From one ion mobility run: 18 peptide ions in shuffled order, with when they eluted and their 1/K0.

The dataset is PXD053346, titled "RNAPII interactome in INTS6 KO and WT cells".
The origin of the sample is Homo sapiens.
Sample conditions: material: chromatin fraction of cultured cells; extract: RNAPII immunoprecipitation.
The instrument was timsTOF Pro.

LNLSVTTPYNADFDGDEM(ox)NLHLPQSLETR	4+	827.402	34.8	0.968
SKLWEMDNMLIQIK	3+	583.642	35.3	0.820
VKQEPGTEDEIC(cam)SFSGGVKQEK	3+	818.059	16.5	1.000
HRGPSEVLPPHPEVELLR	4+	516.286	22.4	0.892
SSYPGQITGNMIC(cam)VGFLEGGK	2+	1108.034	37.4	1.204
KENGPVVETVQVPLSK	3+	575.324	21.5	0.801
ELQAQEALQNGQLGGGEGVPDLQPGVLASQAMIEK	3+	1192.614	38.6	1.121
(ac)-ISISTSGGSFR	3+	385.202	19.8	0.694
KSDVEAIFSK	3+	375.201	18.9	0.712
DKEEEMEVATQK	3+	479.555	11.0	0.740
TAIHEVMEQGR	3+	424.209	12.5	0.756
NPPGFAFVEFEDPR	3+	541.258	36.0	0.828
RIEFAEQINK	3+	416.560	16.8	0.732
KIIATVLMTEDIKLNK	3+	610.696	27.8	0.891
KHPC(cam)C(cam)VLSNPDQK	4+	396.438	8.4	0.731
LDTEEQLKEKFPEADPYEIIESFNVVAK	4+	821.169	42.2	0.888
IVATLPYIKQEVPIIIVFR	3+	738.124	42.6	1.001
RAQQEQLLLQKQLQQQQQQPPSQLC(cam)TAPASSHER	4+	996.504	22.9	1.047